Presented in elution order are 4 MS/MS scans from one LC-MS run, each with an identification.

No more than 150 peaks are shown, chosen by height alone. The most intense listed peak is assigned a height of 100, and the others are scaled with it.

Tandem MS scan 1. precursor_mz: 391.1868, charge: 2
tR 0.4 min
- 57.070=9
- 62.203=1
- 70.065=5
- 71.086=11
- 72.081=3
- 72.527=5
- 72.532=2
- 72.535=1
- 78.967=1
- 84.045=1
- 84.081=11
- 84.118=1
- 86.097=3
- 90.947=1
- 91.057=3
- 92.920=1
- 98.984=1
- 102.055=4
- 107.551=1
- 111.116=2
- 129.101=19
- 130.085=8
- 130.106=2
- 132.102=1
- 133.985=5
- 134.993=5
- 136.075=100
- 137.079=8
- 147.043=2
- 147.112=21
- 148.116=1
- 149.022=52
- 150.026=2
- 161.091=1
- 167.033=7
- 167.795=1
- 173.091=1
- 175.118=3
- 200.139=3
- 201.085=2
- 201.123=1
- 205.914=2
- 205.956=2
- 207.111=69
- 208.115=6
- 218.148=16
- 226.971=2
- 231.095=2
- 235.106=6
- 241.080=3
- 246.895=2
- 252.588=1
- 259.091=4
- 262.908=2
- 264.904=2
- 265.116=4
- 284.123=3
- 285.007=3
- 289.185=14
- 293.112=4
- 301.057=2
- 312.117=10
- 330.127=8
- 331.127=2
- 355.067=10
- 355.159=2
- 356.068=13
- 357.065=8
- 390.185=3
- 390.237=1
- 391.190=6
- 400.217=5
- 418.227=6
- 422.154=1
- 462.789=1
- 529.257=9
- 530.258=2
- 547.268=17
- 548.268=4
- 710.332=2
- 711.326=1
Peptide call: AYEEAAK
Probability: 0.99
Source protein: Pyruvate:ferredoxin oxidoreductase delta subunit (PorD) (porD, A0A0K2G8I3); Precursor neutral mass: 780.359 Da
Annotation:
- imm. E-H2O, 84.045
- imm. K-NH3, 84.081
- imm. E, 102.055
- y1-H2O, 129.101
- y1-NH3, 130.085
- y1-H2O M+1, 130.106
- imm. Y, 136.075
- imm. Y M+1, 137.079
- y1, 147.112
- y1 M+1, 148.116
- internal EA-CO, 173.091
- y2-H2O, 200.139
- internal EA, 201.085
- y2-NH3, 201.123
- a2, 207.111
- a2 M+1, 208.115
- y2, 218.148
- internal EE-CO, 231.095
- b2, 235.106
- internal EE-H2O, 241.080
- internal EE, 259.091
- internal YE-CO, 265.116
- y3, 289.185
- internal YE, 293.112
- internal EEA-H2O, 312.117
- internal EEA, 330.127
- internal EEA M+1, 331.127
- prec^2, 391.190
- y4-H2O, 400.217
- y4, 418.227
- internal YEE, 422.154
- y5-H2O, 529.257
- y5-H2O M+1, 530.258
- y5, 547.268
- y5 M+1, 548.268
- y6, 710.332

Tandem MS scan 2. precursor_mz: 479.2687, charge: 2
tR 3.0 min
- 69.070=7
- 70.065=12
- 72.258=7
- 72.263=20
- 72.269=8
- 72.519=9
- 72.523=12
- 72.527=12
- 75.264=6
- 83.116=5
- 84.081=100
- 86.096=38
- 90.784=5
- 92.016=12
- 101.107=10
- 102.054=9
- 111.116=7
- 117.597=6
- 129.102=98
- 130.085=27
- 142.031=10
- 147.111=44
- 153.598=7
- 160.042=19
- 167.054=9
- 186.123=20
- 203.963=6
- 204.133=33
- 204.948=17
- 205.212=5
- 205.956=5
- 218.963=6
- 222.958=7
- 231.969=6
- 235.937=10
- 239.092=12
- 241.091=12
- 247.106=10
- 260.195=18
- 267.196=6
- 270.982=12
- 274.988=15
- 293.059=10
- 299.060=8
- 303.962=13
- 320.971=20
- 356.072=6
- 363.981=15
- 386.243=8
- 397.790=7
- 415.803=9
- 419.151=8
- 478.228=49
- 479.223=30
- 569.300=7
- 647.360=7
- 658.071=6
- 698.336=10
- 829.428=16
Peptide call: KGPTGQEIK
Probability: 0.99
Source protein: Uncharacterized protein (NITMOv2_1184, A0A0K2G9I3); Precursor neutral mass: 956.523 Da
Annotation:
- imm. P, 70.065
- imm. K-NH3, 84.081
- imm. L/I, 86.096
- a1, 101.107
- imm. E, 102.054
- y1-H2O, 129.102
- y1-NH3, 130.085
- y1, 147.111
- b2, 186.123
- y2, 260.195
- b6, 569.300
- b7, 698.336
- y8, 829.428

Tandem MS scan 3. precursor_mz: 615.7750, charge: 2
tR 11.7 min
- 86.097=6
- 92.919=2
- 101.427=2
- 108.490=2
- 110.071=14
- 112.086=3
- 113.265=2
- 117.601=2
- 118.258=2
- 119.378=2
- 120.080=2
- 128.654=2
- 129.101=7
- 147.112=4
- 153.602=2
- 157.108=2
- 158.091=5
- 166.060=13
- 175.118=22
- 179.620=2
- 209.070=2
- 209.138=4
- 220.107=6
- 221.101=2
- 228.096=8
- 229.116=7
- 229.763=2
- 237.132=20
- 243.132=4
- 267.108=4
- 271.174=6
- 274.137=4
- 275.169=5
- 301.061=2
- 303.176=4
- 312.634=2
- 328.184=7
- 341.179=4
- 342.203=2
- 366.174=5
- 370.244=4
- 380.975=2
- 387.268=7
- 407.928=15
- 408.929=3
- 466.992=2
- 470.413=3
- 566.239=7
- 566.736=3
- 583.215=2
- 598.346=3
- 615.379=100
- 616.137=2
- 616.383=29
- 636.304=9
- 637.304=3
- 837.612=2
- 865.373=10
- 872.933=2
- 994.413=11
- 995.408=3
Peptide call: VHEGGDGFEQR
Probability: 0.99
Source protein: Uncharacterized protein (NITMOv2_4145, A0A0K2GIT5); Precursor neutral mass: 1229.535 Da
Annotation:
- imm. H, 110.071
- imm. R-NH3, 112.086
- imm. F, 120.080
- y1-H2O, 157.108
- y1-NH3, 158.091
- y1, 175.118
- a2, 209.138
- b2, 237.132
- internal HE, 267.108
- y2, 303.176
- b3, 366.174
- y10^2, 566.239
- y10^2 M+1, 566.736
- y5, 636.304
- y5 M+1, 637.304
- y8, 865.373
- y9, 994.413
- y9 M+1, 995.408

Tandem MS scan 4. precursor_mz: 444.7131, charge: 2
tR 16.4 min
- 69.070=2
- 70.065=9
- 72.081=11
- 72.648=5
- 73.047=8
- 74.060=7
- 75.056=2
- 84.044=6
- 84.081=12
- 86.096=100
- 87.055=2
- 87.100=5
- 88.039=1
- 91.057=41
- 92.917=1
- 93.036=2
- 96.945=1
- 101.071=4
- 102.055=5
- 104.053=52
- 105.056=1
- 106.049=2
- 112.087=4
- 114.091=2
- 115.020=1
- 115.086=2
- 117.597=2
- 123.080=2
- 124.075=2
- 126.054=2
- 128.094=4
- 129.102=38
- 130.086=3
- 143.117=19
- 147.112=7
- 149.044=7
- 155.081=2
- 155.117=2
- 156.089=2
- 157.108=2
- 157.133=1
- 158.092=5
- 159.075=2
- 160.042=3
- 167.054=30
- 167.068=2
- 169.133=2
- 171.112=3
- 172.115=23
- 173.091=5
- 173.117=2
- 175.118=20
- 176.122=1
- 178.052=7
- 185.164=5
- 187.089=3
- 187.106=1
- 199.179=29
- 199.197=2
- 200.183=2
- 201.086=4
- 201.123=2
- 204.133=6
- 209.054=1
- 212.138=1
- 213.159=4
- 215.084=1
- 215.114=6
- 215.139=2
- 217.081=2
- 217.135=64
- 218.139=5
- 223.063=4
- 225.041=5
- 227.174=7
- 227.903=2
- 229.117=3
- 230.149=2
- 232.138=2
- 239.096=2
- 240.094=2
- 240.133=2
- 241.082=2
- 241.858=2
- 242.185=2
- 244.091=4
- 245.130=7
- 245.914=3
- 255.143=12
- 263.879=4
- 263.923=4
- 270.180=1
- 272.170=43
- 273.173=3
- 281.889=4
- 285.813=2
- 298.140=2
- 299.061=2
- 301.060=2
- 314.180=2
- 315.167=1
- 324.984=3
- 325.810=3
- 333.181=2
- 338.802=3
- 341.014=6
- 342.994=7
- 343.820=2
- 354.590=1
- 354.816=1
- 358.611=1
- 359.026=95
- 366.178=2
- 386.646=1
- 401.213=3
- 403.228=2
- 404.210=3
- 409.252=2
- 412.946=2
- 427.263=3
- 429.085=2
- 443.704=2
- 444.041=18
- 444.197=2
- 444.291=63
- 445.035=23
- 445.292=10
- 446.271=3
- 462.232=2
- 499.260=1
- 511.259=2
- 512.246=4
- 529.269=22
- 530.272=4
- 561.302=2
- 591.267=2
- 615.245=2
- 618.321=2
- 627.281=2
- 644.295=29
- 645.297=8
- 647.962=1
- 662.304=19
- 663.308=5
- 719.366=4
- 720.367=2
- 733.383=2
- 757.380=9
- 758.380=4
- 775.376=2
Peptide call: MLDQEPR
Probability: 0.99
Source protein: Inosine-5'-monophosphate dehydrogenase (guaB, A0A0K2G9X3); Precursor neutral mass: 887.412 Da
Annotation:
- imm. P, 70.065
- imm. E-H2O, 84.044
- imm. L/I, 86.096
- imm. L/I M+1, 87.100
- imm. D, 88.039
- imm. Q, 101.071
- imm. E, 102.055
- imm. M, 104.053
- imm. M M+1, 105.056
- imm. R-NH3, 112.087
- y1-H2O, 157.108
- y1-NH3, 158.092
- y1, 175.118
- y1 M+1, 176.122
- internal LD-CO, 201.123
- a2, 217.135
- a2 M+1, 218.139
- internal LD, 229.117
- internal DQ, 244.091
- b2, 245.130
- y2-NH3, 255.143
- y2, 272.170
- y2 M+1, 273.173
- y3, 401.213
- y4-H2O, 511.259
- y4-NH3, 512.246
- y4, 529.269
- y4 M+1, 530.272
- y5, 644.295
- y5 M+1, 645.297
- y6, 757.380
- y6 M+1, 758.380

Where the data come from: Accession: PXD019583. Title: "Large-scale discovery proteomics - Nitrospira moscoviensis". The sample material stems from Nitrospira moscoviensis. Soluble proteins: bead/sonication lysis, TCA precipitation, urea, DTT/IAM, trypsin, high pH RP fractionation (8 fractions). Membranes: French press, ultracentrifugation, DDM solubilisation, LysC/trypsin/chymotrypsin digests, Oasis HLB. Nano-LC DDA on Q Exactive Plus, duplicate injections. Peptides were produced with trypsin as the protease.